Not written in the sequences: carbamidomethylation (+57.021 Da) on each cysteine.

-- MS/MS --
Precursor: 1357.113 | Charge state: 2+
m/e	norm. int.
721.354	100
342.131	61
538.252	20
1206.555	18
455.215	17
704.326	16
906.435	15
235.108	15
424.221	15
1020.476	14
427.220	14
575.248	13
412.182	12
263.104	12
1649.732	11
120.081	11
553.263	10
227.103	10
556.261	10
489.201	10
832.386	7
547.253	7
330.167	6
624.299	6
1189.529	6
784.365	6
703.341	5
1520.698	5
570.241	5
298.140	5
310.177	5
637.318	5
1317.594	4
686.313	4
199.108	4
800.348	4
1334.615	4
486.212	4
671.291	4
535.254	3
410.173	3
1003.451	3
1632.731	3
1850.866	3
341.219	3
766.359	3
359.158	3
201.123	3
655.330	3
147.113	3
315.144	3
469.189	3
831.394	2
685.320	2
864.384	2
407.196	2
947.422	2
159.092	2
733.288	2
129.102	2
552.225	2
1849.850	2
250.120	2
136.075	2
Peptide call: DFFPEDITVEWQWNGQPAENYK (very strong, 99%)
Modified residues: none | Elemental formula: C126H169N29O39 | Matched intensity: 84% | Cleavages seen: 15 of 21 | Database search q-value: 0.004 | Neutral mass: 2712.211 Da | Specificity: one end was not made by the enzyme
Fragment matches:
immonium F 120.081
y1-H2O 129.102
immonium Y 136.075
y1 147.113
immonium W 159.092
int PE-CO 199.108
int TV 201.123
int PE 227.103
a2 235.108
b2 263.104
int PAE 298.140
y2 310.177
int WQ 315.144
int DIT 330.167
int PED 342.131
y3-NH3 407.196
b3 410.173
int PAEN 412.182
y3 424.221
int PEDI 455.215
int QWNG 486.212
int FPED 489.201
y4-H2O 535.254
y4 553.263
int PEDIT 556.261
int PAENY 575.248
y5 624.299
int PEDITV 655.330
y6-H2O 703.341
y6-NH3 704.326
y6 721.354
b6-H2O 733.288
y7-H2O 831.394
y7-NH3 832.386
b7 864.384
y8 906.435
b8-H2O 947.422
y9-NH3 1003.451
y9 1020.476
y10-NH3 1189.529
y10 1206.555
y11-NH3 1317.594
y11 1334.615
y12 1520.698
y13 1649.732
y15 1849.850
y15 iso1 1850.866

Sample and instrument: Species sampled: Homo sapiens. Sample details: strain: HEK293T; material: cells; treatment: insulin; dose: 100 nM; time: 30 min; extract: anti-FLAG immunoprecipitation. Cleavage enzyme: trypsin. Mass spectrometer used: Orbitrap Fusion Lumos. The software merged each recognised isotope cluster into one peak at charge 1.